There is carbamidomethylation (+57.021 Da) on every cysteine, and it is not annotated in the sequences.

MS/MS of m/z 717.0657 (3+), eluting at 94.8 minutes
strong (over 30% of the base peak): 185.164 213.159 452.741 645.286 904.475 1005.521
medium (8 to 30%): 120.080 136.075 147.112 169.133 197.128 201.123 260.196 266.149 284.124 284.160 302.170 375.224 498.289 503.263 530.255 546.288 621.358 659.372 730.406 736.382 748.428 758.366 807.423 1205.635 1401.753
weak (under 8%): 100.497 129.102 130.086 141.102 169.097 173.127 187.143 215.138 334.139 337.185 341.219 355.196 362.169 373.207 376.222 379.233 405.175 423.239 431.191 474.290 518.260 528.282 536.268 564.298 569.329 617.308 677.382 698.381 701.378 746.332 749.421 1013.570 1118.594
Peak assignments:
- y1, 147.112
- y2, 260.196
- y3, 375.224
- y4, 474.290
- y5, 621.358
- y6, 736.382
- y7, 807.423
- y8, 904.475
- y8++, 452.741
- y9, 1005.521
- y9++, 503.263
- y10, 1118.594
- y11, 1205.635
- y13, 1401.753
- y13++, 701.378
- b2, 213.159
- b3, 376.222
- b5, 564.298
- b6, 677.382
- b7, 748.428
- y1-H2O, 129.102
- y1-NH3, 130.086
- b5-H2O, 546.288
- b6-H2O, 659.372
- b7-H2O, 730.406
- b10-H2O, 1013.570
- a2, 185.164
- int. AP-CO, 141.102
- int. AP, 169.097
- int. PV-CO, 169.133
- int. SI-CO, 173.127
- int. TI-CO, 187.143
- int. PV, 197.128
- int. SI, 201.123
- int. TI, 215.138
- int. PVS-H2O, 266.149
- int. PAD, 284.124
- int. PVS, 284.160
- int. STI, 302.170
- int. ADF, 334.139
- int. APVS, 355.196
- int. DFV, 362.169
- int. STIA, 373.207
- int. PADF, 431.191
- int. PVSIT, 498.289
- int. PADFV, 530.255
- int. PADFVD, 645.286
- immonium F, 120.080
- immonium Y, 136.075
Putative IDs: {"IVYSTIAPVSITPADFVDIK": "99%"}
PTMs: none
Theoretical neutral mass: 2148.1718 Da
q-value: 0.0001
From protein: glycerophosphodiester phosphodiesterase (AXG93_537s1030, A0A176WEJ8)
Position in protein: 688-707
Measured neutral mass: 2148.175 Da

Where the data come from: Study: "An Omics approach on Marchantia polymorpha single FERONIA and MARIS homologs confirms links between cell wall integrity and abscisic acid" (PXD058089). Sample origin: Marchantia polymorpha. Sample details: run type: fraction series; material: thallus with rhizoids; pooled conditions: Tak-1, Tak-2, Mpfer-1, Mpmri-1; extract: strong cation exchange fractionation; fraction: SCX fraction 6. Digest: trypsin. The instrument was Q Exactive Plus, and the fragmentation method was HCD.